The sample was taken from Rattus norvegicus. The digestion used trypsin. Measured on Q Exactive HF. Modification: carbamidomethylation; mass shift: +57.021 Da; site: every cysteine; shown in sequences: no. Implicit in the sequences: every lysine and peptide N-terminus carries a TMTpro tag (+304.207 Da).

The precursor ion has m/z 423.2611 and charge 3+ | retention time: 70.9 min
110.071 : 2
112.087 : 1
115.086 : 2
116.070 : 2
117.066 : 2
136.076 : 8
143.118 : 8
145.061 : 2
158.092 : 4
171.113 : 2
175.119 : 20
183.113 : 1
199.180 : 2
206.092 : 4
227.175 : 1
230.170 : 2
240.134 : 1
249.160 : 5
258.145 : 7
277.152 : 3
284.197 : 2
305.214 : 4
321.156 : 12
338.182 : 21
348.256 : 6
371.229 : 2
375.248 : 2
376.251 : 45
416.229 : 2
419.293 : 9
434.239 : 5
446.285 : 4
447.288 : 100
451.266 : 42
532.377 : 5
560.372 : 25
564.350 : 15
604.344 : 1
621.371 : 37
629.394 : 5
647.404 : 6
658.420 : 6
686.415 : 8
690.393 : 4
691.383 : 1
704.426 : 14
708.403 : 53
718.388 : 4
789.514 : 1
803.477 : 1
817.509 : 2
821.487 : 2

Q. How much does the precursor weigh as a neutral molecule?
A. Neutral mass: 1266.761 Da; formula: (m/z − 1.00728) × 3.

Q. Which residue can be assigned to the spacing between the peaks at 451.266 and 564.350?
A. The spacing comes out at 113.084. That corresponds to leucine or isoleucine (L/I), residue mass 113.084.

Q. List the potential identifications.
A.
- AALSGLLYR, confident, 99%

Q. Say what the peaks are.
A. immonium R-NH3 = 112.09 | internal-SG-CO = 117.07 | immonium Y = 136.08 | internal-GL-CO = 143.12 | internal-SG = 145.06 | y1-NH3 = 158.09 | internal-GL = 171.11 | y1 = 175.12 | internal-LL-CO = 199.18 | internal-LL = 227.18 | internal-LSG-H2O = 240.13 | internal-LY-CO = 249.16 | internal-LSG = 258.15 | internal-LY = 277.15 | internal-GLL = 284.20 | whole tag = 305.21 | y2-NH3 = 321.16 | y2 = 338.18 | a1 = 348.26 | internal-LSGL = 371.23 | b1 = 376.25 | a2 = 419.29 | y3-NH3 = 434.24 | b2 = 447.29 | y3 = 451.27 | a3 = 532.38 | b3 = 560.37 | y4 = 564.35 | y5-NH3 = 604.34 | y5 = 621.37 | b4-H2O = 629.39 | b4 = 647.40 | b5-H2O = 686.42 | y6-H2O = 690.39 | y6-NH3 = 691.38 | b5 = 704.43 | y6 = 708.40 | a6 = 789.51 | y7-H2O = 803.48 | b6 = 817.51 | y7 = 821.49